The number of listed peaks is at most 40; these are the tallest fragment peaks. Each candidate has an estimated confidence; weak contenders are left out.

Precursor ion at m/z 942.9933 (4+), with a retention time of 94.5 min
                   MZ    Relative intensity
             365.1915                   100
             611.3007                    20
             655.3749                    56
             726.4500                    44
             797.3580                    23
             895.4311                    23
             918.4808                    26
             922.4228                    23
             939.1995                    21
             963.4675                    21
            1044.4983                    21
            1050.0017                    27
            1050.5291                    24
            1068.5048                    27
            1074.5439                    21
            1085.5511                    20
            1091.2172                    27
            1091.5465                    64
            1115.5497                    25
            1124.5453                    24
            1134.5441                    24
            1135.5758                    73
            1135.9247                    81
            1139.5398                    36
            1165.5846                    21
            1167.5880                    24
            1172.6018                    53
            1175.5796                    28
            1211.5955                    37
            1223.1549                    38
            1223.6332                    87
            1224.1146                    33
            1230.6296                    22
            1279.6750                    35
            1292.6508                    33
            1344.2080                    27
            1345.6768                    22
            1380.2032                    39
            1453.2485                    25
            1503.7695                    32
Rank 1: VHQPSTLTFAELVDDYEHYIKEGLEKPVEIIR
Confidence: 60%
Lower-ranked matches: nothing close
Annotation:
  365.1915 b3
  726.4500 y6
  1135.5758 y29³⁺
  1211.5955 b11
  1279.6750 y21²⁺
  1344.2080 y22²⁺
  1453.2485 y24²⁺
  1503.7695 y25²⁺

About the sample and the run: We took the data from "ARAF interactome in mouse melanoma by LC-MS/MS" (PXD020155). Sample species: Mus musculus. Experimental condition: strain: NRAS-mutated mouse melanoma cells; material: cultured melanoma cells; medium: HAM F-12 with 10% fetal bovine serum; extract: anti-ARAF immunoprecipitation, on-bead tryptic digest. For digestion, trypsin was used. Setup: Q Exactive HF-X, HCD.